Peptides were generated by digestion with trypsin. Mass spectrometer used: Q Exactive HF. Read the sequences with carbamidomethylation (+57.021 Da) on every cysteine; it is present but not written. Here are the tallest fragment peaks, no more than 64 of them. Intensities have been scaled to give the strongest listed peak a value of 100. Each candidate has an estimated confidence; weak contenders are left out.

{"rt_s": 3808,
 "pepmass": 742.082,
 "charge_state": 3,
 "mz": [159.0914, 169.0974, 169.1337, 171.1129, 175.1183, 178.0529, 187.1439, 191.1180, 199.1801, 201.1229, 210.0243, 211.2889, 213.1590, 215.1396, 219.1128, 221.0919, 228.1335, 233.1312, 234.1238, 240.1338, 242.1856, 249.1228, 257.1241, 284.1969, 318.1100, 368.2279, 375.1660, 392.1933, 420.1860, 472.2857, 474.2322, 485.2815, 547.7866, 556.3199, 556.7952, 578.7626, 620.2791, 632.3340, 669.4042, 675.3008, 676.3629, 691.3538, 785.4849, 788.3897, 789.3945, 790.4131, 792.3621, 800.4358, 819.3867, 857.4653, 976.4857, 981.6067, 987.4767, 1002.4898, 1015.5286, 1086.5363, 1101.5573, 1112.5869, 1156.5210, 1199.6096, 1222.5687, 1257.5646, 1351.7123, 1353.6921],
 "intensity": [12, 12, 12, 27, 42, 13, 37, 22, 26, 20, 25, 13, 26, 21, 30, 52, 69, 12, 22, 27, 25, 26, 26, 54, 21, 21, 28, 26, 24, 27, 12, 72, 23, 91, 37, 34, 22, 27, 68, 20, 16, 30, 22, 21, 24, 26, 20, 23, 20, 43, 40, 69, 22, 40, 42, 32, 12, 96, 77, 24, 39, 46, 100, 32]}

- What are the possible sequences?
  YGAGAVLLKPAAPGTGMIAGGPVR (very high)

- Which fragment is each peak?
  - y(1), 175.1183
- y(5), 485.2815
- y(6), 556.3199
- y(7), 669.4042
- y(8), 800.4358
- y(9), 857.4653
- y(11), 1015.5286
- y(12), 1112.5869
- y(12)^2, 556.7952
- y(15), 1351.7123
- y(15)^2, 676.3629
- b(2), 221.0919
- b(5), 420.1860
- b(7), 632.3340
- y(12)-H2O^2, 547.7866
- a(5), 392.1933
- int. GAV, 228.1335
- int. PAA, 240.1338
- int. GAGA, 257.1241
- int. AVL, 284.1969
- int. KPAA, 368.2279

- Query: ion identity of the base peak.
  Peak at m/z 1351.7123, assigned y(15): the last 15 residues (PAAPGTGMIAGGPVR), charge 1+.

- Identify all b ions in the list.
  b2, b5 and b7.

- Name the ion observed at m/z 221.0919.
  m/z 221.0919 = b(2); the first 2 residues (YG), charge 1+.

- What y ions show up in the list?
  y1, y5, y6, y7, y8, y9, y11, y12 and y15.